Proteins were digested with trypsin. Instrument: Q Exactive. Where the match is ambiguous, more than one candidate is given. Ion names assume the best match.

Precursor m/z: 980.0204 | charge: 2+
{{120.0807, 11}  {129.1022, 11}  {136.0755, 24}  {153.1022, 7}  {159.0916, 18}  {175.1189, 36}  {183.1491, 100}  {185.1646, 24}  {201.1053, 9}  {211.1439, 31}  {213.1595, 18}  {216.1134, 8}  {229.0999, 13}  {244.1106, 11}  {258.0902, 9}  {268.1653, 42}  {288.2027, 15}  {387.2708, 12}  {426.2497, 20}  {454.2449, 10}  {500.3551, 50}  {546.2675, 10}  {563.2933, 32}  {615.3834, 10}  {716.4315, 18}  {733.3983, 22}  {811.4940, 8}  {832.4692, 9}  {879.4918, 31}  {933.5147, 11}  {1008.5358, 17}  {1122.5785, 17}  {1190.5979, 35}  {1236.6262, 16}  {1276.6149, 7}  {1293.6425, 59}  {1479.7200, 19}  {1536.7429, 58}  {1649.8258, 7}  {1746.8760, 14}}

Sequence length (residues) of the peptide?
Length: 17 residues.

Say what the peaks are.
y1+ +R (175.12), y2+ +L (288.20), y3+ +V (387.27), y4+ +L (500.36), y5+ +D (615.38), y6+ +T (716.43), y7+ +Y (879.49), y8+ +E (1008.54), y9+ +N (1122.58), y10+ +N (1236.63), y11+ +G (1293.64), y12+ +W (1479.72), y13+ +G (1536.74), y14+ +I (1649.83), y15+ +P (1746.88), b2+ +IV (213.16), y11-NH3+ (1276.61), a2+ (185.16), internal PI-CO (183.15), internal PI (211.14), internal PIG (268.17), internal PIGW (454.24), Y immonium (136.08), W immonium (159.09)

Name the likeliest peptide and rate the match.
IVPIGWGNNEYTDLVLR
ID confidence: secure, 99%
Competing matches: none in contention

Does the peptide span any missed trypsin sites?
There are none.

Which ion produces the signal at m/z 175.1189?
m/z 175.1189, ion y1+, the last residue (R), charge 1+.

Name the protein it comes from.
Bacterial extracellular solute-binding protein, family 5 (TDE_2756, Q73J20), residues 459 to 475.